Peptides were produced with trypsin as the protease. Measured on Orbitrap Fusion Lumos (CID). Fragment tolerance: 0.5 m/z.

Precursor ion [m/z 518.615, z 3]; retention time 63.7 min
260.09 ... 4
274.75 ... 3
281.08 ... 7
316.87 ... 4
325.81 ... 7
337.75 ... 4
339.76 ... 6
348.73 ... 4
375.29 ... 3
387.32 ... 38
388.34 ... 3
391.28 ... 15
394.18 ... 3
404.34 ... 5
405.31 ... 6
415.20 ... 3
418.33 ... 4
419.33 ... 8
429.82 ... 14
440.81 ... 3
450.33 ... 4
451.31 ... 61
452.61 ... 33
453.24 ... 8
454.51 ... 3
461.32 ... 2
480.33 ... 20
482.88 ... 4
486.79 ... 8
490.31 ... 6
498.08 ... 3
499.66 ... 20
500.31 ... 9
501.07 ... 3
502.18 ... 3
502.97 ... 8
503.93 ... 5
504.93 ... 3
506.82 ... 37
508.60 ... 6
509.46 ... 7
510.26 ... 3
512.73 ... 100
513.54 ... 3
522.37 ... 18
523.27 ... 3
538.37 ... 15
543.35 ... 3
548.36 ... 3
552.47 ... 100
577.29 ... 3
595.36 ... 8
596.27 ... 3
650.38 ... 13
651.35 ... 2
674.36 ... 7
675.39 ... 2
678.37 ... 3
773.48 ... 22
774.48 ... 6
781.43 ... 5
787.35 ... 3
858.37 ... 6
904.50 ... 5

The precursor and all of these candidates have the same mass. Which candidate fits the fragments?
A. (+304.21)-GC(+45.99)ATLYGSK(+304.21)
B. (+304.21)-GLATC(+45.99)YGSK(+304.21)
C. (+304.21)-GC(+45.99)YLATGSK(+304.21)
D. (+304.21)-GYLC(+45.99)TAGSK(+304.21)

(+304.21)-GC(+45.99)YLATGSK(+304.21), choice C.

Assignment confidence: 0.99
Identified fragments: 348.73 = y_4(2+); 429.82 = b_5(2+); 440.81 = y_6(2+); 451.31 = y_1; 480.33 = b_6(2+); 499.66 = b_7-H2O(2+); 512.73 = parent-H2O(3+); 522.37 = y_7(2+); 538.37 = y_2; 552.47 = b_8(2+); 595.36 = y_3; 596.27 = y_3+i; 674.36 = b_3; 675.39 = b_3+i; 787.35 = b_4; 858.37 = b_5